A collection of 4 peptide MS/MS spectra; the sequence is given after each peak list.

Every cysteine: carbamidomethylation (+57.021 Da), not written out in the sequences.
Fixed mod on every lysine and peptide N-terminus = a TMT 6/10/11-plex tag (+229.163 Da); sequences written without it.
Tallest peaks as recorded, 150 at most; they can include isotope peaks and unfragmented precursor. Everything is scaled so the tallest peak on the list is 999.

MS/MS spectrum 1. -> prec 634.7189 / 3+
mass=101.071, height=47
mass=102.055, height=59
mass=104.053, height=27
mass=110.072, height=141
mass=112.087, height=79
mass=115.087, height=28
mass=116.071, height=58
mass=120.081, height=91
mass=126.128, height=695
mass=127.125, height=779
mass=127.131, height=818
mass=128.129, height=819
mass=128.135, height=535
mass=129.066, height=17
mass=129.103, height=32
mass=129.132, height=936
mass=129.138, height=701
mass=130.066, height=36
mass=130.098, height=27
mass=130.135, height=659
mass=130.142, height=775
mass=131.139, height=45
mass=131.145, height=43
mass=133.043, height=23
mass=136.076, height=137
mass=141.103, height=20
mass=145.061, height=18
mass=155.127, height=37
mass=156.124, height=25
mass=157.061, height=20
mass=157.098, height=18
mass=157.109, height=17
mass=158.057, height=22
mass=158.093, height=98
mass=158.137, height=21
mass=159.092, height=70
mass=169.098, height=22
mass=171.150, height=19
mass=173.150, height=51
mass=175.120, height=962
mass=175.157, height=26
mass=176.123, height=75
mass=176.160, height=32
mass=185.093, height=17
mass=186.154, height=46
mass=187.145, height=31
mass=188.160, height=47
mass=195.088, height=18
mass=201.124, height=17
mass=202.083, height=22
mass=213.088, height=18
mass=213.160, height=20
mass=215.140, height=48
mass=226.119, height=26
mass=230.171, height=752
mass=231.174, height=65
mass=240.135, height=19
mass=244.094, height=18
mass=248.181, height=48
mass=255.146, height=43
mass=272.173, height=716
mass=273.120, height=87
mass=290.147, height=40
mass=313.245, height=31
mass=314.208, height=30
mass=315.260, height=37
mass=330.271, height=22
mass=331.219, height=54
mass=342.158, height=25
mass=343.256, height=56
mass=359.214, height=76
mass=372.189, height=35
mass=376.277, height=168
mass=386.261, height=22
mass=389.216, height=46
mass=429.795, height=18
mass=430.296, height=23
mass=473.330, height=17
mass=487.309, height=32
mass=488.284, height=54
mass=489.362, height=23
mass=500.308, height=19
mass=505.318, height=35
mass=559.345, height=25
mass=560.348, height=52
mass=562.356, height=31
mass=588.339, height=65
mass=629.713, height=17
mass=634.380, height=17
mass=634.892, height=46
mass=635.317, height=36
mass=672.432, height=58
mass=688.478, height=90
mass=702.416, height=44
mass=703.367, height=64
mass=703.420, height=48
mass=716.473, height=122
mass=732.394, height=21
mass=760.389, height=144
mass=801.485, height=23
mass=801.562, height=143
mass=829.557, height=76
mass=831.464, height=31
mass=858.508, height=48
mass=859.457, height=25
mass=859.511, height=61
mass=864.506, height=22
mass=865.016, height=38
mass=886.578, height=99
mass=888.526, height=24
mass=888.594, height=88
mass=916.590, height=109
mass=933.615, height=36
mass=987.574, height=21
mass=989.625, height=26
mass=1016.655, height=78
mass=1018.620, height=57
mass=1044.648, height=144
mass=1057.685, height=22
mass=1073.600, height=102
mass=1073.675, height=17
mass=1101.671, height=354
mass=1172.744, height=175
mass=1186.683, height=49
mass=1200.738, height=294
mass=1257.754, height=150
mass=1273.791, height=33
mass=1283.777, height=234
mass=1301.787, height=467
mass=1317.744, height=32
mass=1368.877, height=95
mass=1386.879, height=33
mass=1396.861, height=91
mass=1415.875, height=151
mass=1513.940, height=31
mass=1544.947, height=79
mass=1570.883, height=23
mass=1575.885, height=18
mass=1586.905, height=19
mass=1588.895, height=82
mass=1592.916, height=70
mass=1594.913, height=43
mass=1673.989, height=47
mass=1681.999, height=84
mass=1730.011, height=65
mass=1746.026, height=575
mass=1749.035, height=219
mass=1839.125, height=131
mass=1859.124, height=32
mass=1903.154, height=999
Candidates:
#1 EKLSQGVTLVVDR | very strong, 99%
Chemical formula: C78[13C]8H150N20[15N]2O25 | Mass error: -0.2 ppm | Explained intensity: 64% | Bond coverage: 12 of 12 | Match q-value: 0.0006
Annotated peaks: 101.071 [Imm-Q], 102.055 [Imm-E], 112.087 [Imm-R-NH3], 126.128 [reporter], 127.125 [reporter], 127.131 [reporter], 128.129 [reporter], 128.135 [reporter], 129.132 [reporter], 129.138 [reporter], 130.135 [reporter], 130.142 [reporter], 131.139 [reporter], 131.145 [reporter], 157.109 [y1-H2O], 158.093 [y1-NH3], 175.120 [y1], 176.123 [y1 M+1], 230.171 [intact tag], 231.174 [intact tag M+1], 273.120 [y2-NH3], 290.147 [y2], 314.208 [int. VTL], 331.219 [a1], 359.214 [b1], 372.189 [y3-NH3], 389.216 [y3], 488.284 [y4], 688.478 [a2], 702.416 [y6], 716.473 [b2], 801.485 [y7], 801.562 [a3], 829.557 [b3], 858.508 [y8], 888.594 [a4], 916.590 [b4], 1016.655 [a5], 1044.648 [b5], 1073.600 [y10], 1073.675 [a6], 1101.671 [b6], 1172.744 [a7], 1186.683 [y11], 1200.738 [b7], 1273.791 [a8], 1283.777 [b8-H2O], 1301.787 [b8], 1396.861 [b9-H2O], 1513.940 [b10]

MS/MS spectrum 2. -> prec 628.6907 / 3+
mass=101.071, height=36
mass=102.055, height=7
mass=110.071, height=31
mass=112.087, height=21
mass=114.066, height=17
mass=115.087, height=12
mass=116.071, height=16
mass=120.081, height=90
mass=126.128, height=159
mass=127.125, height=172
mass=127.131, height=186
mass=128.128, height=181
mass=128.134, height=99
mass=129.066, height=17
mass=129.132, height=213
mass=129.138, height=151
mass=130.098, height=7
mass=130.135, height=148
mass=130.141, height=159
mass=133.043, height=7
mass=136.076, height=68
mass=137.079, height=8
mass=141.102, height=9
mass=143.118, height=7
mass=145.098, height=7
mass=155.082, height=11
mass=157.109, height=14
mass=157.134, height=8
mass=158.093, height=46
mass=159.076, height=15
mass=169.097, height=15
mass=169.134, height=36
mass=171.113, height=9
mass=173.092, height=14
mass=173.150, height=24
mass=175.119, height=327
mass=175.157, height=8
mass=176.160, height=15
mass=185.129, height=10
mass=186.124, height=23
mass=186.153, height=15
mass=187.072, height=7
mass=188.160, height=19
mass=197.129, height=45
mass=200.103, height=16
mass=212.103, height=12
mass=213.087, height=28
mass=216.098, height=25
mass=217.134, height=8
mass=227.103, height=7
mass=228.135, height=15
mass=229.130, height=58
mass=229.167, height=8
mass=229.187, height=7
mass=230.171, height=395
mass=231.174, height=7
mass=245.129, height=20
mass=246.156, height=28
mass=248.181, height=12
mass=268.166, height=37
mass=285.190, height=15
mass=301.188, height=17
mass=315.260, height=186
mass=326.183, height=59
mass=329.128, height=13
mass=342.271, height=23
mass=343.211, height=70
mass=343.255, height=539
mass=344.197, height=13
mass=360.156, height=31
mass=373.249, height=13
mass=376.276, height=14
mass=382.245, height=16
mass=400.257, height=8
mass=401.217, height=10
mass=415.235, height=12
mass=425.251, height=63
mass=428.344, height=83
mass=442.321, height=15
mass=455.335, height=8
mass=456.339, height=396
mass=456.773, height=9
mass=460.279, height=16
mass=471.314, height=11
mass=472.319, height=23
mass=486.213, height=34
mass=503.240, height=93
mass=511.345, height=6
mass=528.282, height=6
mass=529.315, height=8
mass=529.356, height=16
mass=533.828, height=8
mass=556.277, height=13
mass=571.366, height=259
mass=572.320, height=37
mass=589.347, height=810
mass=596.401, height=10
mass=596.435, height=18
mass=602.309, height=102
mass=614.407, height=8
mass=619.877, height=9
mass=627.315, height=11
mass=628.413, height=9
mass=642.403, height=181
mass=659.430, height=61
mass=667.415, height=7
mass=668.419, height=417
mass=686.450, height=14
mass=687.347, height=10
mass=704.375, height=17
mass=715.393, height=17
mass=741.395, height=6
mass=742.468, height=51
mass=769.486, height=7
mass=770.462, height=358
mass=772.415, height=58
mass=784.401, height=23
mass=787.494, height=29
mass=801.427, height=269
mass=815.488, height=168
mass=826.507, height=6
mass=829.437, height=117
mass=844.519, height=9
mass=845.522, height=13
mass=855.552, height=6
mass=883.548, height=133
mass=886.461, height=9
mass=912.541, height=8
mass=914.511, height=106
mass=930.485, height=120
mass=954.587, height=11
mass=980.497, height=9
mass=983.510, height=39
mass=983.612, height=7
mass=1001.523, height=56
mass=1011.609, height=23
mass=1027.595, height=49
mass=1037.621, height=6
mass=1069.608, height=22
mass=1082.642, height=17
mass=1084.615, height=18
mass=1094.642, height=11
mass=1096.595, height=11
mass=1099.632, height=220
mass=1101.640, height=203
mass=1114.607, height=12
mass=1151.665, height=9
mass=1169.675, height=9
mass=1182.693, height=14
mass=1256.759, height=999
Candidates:
#1 LLDAQLATGGLVCPAR | very strong, 99%
Chemical formula: C79[13C]4H143N22[15N]O24S | Mass error: +0.1 ppm | Explained intensity: 55% | Bond coverage: 15 of 15 | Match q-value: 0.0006
Annotated peaks: 101.071 [Imm-Q], 112.087 [Imm-R-NH3], 126.128 [reporter], 127.125 [reporter], 127.131 [reporter], 128.128 [reporter], 128.134 [reporter], 129.132 [reporter], 129.138 [reporter], 130.135 [reporter], 130.141 [reporter], 133.043 [Imm-C(cam)], 141.102 [int. PA-CO], 143.118 [int. GL-CO], 145.098 [int. AT-CO], 155.082 [int. AT-H2O], 157.109 [y1-H2O], 157.134 [int. LA-CO], 158.093 [y1-NH3], 159.076 [int. TG], 169.097 [int. PA], 171.113 [int. GL], 173.092 [int. AT], 175.119 [y1], 185.129 [int. LA], 187.072 [int. DA], 200.103 [int. AQ], 216.098 [int. TGG], 228.135 [int. GGL], 229.130 [y2-NH3], 230.171 [intact tag], 231.174 [intact tag M+1], 246.156 [y2], 315.260 [a1], 326.183 [y3-NH3], 329.128 [int. CPA], 343.211 [y3], 343.255 [b1], 428.344 [a2], 456.339 [b2], 486.213 [y4-NH3], 503.240 [y4], 571.366 [b3], 602.309 [y5], 614.407 [a4], 642.403 [b4], 715.393 [y6], 742.468 [a5], 770.462 [b5], 772.415 [y7], 829.437 [y8], 855.552 [a6], 883.548 [b6], 930.485 [y9], 954.587 [b7], 983.510 [y10-H2O], 1001.523 [y10], 1037.621 [b8-H2O], 1094.642 [b9-H2O], 1096.595 [y11-H2O], 1114.607 [y11], 1151.665 [b10-H2O], 1169.675 [b10]

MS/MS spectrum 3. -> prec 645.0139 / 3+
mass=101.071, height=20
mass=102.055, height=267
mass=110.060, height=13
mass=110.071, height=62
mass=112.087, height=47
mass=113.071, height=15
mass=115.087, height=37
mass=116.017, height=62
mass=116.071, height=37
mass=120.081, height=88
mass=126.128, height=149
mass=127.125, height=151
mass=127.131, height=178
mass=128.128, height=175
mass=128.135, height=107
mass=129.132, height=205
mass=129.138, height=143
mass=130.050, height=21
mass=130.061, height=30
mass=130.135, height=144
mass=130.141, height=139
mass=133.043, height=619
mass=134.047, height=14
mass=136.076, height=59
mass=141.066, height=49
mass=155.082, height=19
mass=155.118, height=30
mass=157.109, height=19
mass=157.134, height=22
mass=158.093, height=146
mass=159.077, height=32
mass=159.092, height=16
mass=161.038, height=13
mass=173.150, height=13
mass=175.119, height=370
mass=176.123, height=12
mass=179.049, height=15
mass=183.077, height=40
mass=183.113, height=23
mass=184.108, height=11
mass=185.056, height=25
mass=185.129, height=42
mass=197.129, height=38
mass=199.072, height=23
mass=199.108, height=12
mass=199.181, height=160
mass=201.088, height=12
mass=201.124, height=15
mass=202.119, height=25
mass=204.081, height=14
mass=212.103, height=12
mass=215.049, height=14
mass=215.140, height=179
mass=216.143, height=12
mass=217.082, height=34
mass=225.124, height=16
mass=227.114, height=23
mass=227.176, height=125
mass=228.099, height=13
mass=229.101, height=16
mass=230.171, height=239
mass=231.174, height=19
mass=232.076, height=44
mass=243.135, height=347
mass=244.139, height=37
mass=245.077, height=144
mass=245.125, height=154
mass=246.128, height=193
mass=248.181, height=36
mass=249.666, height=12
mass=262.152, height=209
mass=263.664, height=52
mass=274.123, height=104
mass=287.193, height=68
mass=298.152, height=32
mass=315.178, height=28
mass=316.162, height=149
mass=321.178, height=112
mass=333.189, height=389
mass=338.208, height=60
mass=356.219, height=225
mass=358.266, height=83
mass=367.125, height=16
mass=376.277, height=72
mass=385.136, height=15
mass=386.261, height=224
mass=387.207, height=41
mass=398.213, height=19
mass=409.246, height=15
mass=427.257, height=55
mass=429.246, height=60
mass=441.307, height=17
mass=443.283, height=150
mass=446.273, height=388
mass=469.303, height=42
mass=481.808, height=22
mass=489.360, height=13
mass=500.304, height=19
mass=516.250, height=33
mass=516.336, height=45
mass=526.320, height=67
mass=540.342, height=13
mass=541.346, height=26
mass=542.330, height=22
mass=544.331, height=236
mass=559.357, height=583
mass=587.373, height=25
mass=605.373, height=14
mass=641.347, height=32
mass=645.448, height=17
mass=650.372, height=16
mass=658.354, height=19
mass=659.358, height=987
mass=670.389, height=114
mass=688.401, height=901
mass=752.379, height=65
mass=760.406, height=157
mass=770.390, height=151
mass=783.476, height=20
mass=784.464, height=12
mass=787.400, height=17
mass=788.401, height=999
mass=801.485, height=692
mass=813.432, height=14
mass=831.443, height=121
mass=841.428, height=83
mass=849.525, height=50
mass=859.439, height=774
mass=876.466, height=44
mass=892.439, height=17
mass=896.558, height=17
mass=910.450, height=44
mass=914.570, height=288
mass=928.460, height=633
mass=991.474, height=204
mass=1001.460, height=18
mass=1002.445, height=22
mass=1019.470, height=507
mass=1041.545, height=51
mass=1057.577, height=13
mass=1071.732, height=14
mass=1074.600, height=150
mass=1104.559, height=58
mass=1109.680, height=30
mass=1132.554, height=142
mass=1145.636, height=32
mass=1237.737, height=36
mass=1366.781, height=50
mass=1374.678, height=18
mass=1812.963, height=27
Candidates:
#1 GVGTDEACLIEILASR | very strong, 99%
Chemical formula: C79[13C]4H142N21[15N]O28S | Mass error: +0.5 ppm | Explained intensity: 86% | Bond coverage: 15 of 15 | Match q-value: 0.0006
Annotated peaks: 102.055 [Imm-E], 112.087 [Imm-R-NH3], 126.128 [reporter], 127.125 [reporter], 127.131 [reporter], 128.128 [reporter], 128.135 [reporter], 129.132 [reporter], 129.138 [reporter], 130.135 [reporter], 130.141 [reporter], 133.043 [Imm-C(cam)], 134.047 [Imm-C(cam) M+1], 141.066 [int. GT-H2O], 157.109 [y1-H2O], 157.134 [int. LA-CO], 158.093 [y1-NH3], 159.077 [int. GT], 175.119 [y1], 176.123 [y1 M+1], 183.077 [int. EA-H2O], 185.129 [int. LA], 199.072 [int. TD-H2O], 199.181 [int. LI-CO], 201.088 [int. EA], 204.081 [int. AC-CO], 215.140 [int. IE-CO], 216.143 [int. IE-CO M+1], 217.082 [int. TD], 225.124 [int. IE-H2O], 227.176 [int. LI], 230.171 [intact tag], 231.174 [intact tag M+1], 232.076 [int. AC], 243.135 [int. IE], 244.139 [y2-H2O], 245.077 [int. DE], 245.125 [y2-NH3], 246.128 [int. CL-CO], 262.152 [y2], 274.123 [int. CL], 287.193 [b1], 315.178 [y3-H2O], 316.162 [y3-NH3], 333.189 [y3], 338.208 [int. LIE-H2O], 356.219 [int. LIE], 358.266 [a2], 386.261 [b2], 387.207 [int. CLI], 427.257 [int. EILA], 429.246 [y4-NH3], 443.283 [b3], 446.273 [y4], 469.303 [int. LIEI], 516.250 [int. CLIE], 516.336 [a4], 526.320 [b4-H2O], 541.346 [y5-H2O], 542.330 [y5-NH3], 544.331 [b4], 559.357 [y5], 641.347 [b5-H2O], 659.358 [b5], 670.389 [y6-H2O], 688.401 [y6], 760.406 [a6], 770.390 [b6-H2O], 783.476 [y7-H2O], 784.464 [y7-NH3], 788.401 [b6], 801.485 [y7], 831.443 [a7], 841.428 [b7-H2O], 859.439 [b7], 896.558 [y8-H2O], 914.570 [y8], 991.474 [a8], 1001.460 [b8-H2O], 1019.470 [b8], 1057.577 [y9-NH3], 1074.600 [y9], 1104.559 [a9], 1132.554 [b9], 1145.636 [y10], 1374.678 [b11]

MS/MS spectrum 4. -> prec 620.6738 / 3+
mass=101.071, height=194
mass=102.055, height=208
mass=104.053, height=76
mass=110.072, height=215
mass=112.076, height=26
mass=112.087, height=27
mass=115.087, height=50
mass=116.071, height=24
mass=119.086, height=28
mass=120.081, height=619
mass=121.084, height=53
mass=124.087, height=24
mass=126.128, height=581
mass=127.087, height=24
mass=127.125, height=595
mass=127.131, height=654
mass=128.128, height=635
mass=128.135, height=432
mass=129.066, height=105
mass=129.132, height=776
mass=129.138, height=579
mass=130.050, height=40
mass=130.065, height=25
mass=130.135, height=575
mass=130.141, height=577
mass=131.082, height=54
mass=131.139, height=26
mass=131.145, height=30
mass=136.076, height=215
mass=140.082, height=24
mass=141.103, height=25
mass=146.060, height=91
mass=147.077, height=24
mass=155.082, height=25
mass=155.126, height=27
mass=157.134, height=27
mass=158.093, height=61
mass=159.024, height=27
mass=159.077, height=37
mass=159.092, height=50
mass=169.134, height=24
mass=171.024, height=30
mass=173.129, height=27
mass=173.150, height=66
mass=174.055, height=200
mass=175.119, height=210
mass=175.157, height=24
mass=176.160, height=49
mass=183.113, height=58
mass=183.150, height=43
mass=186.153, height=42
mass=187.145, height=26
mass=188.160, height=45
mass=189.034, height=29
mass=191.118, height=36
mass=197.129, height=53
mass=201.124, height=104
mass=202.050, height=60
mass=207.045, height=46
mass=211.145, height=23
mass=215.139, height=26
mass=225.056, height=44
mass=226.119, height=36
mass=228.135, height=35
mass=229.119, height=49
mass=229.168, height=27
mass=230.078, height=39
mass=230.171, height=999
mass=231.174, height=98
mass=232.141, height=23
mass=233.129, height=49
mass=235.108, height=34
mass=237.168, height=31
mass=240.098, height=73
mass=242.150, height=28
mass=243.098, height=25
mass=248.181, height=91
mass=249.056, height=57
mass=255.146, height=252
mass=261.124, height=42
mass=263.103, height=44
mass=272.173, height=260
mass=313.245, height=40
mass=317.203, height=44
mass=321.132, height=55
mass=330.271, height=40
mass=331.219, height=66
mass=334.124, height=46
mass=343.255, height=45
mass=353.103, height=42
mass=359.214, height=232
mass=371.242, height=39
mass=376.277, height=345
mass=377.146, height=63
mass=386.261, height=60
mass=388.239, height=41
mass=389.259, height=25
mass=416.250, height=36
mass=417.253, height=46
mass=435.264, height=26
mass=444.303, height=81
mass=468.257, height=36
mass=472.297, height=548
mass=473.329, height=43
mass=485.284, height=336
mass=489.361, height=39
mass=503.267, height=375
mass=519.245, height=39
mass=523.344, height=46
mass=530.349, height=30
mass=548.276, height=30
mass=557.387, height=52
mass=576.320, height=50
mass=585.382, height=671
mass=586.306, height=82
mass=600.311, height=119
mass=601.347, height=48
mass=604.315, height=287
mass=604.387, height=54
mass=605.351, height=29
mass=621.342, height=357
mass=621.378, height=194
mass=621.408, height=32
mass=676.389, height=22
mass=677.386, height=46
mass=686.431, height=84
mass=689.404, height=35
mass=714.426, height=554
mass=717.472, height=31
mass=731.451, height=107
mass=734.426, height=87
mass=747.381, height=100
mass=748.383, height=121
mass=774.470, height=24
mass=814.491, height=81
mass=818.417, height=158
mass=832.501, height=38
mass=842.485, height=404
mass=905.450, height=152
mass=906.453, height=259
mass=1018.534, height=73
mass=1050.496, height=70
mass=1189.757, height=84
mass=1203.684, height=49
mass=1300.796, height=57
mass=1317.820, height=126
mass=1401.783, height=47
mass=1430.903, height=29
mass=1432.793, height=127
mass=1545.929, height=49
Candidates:
#1 ELLEQISAFDNVPR | very strong, 99%
Chemical formula: C80[13C]4H135N20[15N]O26 | Mass error: +0.2 ppm | Explained intensity: 66% | Bond coverage: 13 of 13 | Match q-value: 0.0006
Annotated peaks: 101.071 [Imm-Q], 102.055 [Imm-E], 112.087 [Imm-R-NH3], 120.081 [Imm-F], 121.084 [Imm-F M+1], 126.128 [reporter], 127.125 [reporter], 127.131 [reporter], 128.128 [reporter], 128.135 [reporter], 129.132 [reporter], 129.138 [reporter], 130.135 [reporter], 130.141 [reporter], 131.082 [int. SA-CO], 131.139 [reporter], 131.145 [reporter], 158.093 [y1-NH3], 159.077 [int. SA], 169.134 [int. VP-CO], 173.129 [int. IS-CO], 175.119 [y1], 183.113 [int. IS-H2O], 197.129 [int. VP], 201.124 [int. IS], 230.078 [int. DN], 230.171 [intact tag], 231.174 [intact tag M+1], 235.108 [int. FD-CO], 242.150 [int. QI], 255.146 [y2-NH3], 263.103 [int. FD], 272.173 [y2], 331.219 [a1], 359.214 [b1], 371.242 [y3], 377.146 [int. FDN], 444.303 [a2], 468.257 [y4-NH3], 472.297 [b2], 485.284 [y4], 557.387 [a3], 585.382 [b3], 600.311 [y5], 686.431 [a4], 714.426 [b4], 747.381 [y6], 814.491 [a5], 818.417 [y7], 842.485 [b5], 905.450 [y8], 1018.534 [y9]

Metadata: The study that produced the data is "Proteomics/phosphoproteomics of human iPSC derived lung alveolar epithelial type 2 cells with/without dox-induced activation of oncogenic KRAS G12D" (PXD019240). The sample is from Homo sapiens. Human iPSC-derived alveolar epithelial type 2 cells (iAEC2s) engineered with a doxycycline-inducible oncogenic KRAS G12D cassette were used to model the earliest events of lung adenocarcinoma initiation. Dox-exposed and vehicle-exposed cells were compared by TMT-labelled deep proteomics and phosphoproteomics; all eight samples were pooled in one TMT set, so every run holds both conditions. The digestion used trypsin. Mass spectrometer used: Q Exactive HF-X. Where isotope peaks gave a fragment's charge, it was converted to its singly charged m/z.